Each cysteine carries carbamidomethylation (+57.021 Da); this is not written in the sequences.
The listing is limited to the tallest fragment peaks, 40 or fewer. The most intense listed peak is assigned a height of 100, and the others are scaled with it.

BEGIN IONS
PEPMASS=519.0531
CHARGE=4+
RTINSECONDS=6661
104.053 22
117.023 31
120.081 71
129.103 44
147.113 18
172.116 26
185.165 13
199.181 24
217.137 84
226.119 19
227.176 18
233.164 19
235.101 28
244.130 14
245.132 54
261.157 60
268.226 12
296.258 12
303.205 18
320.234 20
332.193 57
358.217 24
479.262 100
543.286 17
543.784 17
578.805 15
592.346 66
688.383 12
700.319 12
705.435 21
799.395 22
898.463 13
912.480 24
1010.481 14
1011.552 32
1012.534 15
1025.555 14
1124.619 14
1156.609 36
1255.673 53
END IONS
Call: MLLVDELRDAVLLLFANK, probability 99%
Theoretical neutral mass: 2072.1704 Da
Bonds covered: 11 of 17
From protein: ADP-ribosylation factor 4 (ARF4, P18085)
Organism: Homo sapiens
Neutral mass: 2072.183 Da
Residues the ladder does not order: M1-L2, V4-D9
Fragment annotation:
ion	m/z
imm. M	104.05
imm. F	120.08
y1-H2O	129.10
y1	147.11
internal-LL-CO	199.18
a2	217.14
internal-LL	227.18
y2-NH3	244.13
b2	245.13
y2	261.16
y3	332.19
b3	358.22
y4	479.26
b9^2+	543.29
b9^2+ M+1	543.78
b10^2+	578.81
y5	592.35
y6	705.44
b10	1156.61
b11	1255.67

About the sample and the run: Organism: Homo sapiens. Sample conditions: material: cultured cells; method: SILAC triplex (light, medium, heavy), Q Exactive HCD DDA; mixed cell types: embryonic stem cells, embryonic stem cell-derived MSC, bone marrow-derived MSC; extract: cytosolic protein fraction; fraction: 2. enzyme=trypsin. Fragment ions were generated by HCD.